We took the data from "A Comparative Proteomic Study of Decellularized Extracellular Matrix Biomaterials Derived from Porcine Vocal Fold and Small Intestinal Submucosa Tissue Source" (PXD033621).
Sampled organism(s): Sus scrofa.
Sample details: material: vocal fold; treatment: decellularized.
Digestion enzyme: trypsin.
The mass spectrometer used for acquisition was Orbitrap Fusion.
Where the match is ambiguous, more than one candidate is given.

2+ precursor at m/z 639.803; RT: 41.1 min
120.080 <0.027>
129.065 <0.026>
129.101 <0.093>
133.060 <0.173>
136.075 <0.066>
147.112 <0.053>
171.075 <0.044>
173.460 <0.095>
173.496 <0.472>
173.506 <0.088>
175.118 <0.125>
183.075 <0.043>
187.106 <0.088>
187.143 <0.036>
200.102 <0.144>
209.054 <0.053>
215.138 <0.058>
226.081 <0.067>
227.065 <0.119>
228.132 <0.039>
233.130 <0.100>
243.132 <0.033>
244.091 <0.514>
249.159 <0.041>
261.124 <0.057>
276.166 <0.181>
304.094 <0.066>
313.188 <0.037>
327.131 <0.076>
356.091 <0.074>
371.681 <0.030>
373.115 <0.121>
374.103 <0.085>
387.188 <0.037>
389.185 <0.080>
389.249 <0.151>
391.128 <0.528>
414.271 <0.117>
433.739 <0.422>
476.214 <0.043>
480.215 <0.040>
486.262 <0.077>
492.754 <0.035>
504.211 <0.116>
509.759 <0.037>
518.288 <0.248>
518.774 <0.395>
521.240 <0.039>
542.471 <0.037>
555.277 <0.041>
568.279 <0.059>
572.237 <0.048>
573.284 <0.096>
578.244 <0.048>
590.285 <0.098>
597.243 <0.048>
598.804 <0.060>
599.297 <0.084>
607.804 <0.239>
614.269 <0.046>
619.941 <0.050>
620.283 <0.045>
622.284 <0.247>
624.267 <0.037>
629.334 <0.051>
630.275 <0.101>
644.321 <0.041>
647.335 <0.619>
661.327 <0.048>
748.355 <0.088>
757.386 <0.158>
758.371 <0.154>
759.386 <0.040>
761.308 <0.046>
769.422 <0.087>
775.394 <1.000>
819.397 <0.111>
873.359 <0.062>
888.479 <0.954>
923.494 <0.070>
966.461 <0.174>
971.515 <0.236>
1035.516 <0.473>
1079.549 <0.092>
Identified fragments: 175.118 y1, 276.166 y2, 389.249 y3, 518.288 y4, 647.335 y5, 775.394 y6, 888.479 y7, 1035.516 y8, 244.091 b2, 391.128 b3, 504.211 b4, 761.308 b6, 629.334 y5-H2O, 757.386 y6-H2O, 758.371 y6-NH3, 971.515 y8-CH4SO, 573.284 y9-H2O^2, 226.081 b2-H2O, 227.065 b2-NH3, 327.131 b3-CH4SO, 373.115 b3-H2O, 374.103 b3-NH3, 614.269 b5-H2O, 476.214 a4, 607.804 precursor-CH4SO^2, 187.143 LT-CO internal, 215.138 LT internal, 233.130 M[+15.9949]L-CO internal, 243.132 EL internal, 261.124 M[+15.9949]L internal, 389.185 QM[+15.9949]L internal
Shortlist: {"DQM[+15.9949]LQEELTR": 0.99}
Calculated mass: 1277.5922 Da; Share of listed intensity explained: 59%; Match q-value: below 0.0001; Precursor neutral mass: 1277.591 Da; Residues the ladder does not order: D1-Q2